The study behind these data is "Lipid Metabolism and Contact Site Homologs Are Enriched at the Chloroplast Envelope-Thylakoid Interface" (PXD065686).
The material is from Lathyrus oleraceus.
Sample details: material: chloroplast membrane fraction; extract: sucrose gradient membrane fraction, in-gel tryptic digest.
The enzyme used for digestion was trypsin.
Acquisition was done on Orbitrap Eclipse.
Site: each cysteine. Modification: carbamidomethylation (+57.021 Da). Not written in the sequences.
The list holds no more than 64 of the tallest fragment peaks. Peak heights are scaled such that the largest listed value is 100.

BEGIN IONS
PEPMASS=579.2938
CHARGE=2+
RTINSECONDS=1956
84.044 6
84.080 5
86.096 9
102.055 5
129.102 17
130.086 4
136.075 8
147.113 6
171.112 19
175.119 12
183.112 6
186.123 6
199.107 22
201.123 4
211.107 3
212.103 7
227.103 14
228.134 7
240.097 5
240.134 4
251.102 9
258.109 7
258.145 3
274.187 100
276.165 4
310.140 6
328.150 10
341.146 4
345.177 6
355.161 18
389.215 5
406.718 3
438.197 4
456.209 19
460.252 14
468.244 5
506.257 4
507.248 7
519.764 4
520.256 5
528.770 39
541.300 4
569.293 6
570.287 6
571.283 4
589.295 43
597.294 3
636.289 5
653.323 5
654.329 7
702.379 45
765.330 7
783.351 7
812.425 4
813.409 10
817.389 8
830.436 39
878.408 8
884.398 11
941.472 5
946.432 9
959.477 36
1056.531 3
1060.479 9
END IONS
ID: TPEQIEADVR
Est. probability: 99%
Other candidates: none
Elemental formula: C48H80N14O19; Theoretical neutral mass: 1156.5724 Da; Backbone bonds with an ion: 9 of 9; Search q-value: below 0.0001; Species: Pisum sativum; Order not shown by the fragments: none
Fragment ions: 274.187 (y2), 702.379 (y6), 589.295 (y5), 528.770 (y9^2), 830.436 (y7), 959.477 (y8), 199.107 (b2), 456.209 (b4), 171.112 (a2), 355.161 (int PEQ), 227.103 (int PE), 460.252 (y4), 175.119 (y1), 884.398 (b8), 328.150 (b3), 813.409 (y7-NH3), 86.096 (imm(L/I)), 258.109 (int EQ), 310.140 (b3-H2O), 569.293 (b5), 84.044 (imm(E-H2O)), 570.287 (precursor-H2O^2), 941.472 (y8-H2O), 468.244 (int PEQI), 240.097 (int EQ-H2O), 520.256 (y9-NH3^2), 102.055 (imm(E)), 389.215 (y3), 519.764 (y9-H2O^2), 812.425 (y7-H2O), 541.300 (a5), 438.197 (b4-H2O), 571.283 (y5-H2O), 1056.531 (y9), 406.718 (y7-H2O^2)